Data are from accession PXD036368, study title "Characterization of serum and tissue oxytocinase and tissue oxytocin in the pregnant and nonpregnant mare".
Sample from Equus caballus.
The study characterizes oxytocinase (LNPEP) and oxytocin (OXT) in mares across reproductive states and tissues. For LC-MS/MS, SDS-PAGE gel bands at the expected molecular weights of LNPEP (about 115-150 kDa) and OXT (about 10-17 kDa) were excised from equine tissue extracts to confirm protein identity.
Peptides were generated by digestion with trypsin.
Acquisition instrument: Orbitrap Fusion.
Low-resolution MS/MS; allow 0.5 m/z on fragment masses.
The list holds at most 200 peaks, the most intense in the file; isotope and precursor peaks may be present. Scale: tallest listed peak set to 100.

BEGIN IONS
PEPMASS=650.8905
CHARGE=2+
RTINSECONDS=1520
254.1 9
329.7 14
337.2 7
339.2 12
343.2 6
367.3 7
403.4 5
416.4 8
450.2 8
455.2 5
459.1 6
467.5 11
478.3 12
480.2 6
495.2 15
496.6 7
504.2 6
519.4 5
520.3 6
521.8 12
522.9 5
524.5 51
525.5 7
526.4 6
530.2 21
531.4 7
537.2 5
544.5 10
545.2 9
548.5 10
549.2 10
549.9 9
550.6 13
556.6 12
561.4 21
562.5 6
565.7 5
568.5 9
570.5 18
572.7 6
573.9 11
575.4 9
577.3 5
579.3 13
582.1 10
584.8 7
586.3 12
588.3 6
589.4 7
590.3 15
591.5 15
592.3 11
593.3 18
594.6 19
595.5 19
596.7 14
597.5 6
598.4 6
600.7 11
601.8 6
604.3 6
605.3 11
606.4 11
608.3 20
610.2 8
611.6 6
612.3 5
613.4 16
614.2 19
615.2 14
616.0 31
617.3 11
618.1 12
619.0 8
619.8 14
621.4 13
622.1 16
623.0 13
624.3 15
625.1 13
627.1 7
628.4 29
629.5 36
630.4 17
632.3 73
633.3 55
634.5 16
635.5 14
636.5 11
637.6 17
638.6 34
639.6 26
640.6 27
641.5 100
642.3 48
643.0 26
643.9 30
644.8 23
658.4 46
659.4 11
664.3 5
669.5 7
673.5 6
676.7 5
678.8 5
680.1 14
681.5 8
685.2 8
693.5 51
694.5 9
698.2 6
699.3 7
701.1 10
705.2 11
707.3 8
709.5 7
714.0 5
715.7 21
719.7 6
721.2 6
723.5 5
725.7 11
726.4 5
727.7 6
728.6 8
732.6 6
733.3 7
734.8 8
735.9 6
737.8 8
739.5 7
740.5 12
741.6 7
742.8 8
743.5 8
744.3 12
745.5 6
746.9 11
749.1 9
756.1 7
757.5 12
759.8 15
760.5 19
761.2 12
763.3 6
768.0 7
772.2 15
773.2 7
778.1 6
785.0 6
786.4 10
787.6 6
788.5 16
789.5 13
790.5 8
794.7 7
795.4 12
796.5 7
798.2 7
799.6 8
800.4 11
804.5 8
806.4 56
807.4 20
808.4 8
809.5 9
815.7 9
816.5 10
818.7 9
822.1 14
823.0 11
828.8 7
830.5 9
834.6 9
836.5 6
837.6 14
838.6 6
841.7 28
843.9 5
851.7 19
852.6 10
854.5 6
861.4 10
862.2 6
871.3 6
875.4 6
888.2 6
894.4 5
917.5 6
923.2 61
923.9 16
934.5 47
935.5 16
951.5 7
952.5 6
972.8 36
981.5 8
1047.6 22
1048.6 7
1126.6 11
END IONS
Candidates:
  GPVLQLYNLKR (secure, 99%)
Modified residues: none | Elemental formula: C60H101N17O15 | Monoisotopic mass: 1299.7663 Da | Matched intensity: 19% | Cleavages seen: 6 of 10 | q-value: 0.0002 | Taxon: Equus caballus | Measured neutral mass: 1299.766 Da | Stretches of unproven order: G1-V3, N8-K10
Peaks accounted for: 530.2 y4, 693.5 y5, 806.4 y6, 934.5 y7, 1047.6 y8, 524.5 y8 2+, 254.1 b3, 367.3 b4, 495.2 b5, 608.3 b6, 1126.6 b10, 917.5 y7-NH3, 590.3 b6-H2O, 981.5 b9-NH3, 339.2 a4, 641.5 precursor-H2O 2+, 531.4 y4 isotope, 694.5 y5 isotope, 807.4 y6 isotope, 935.5 y7 isotope, 1048.6 y8 isotope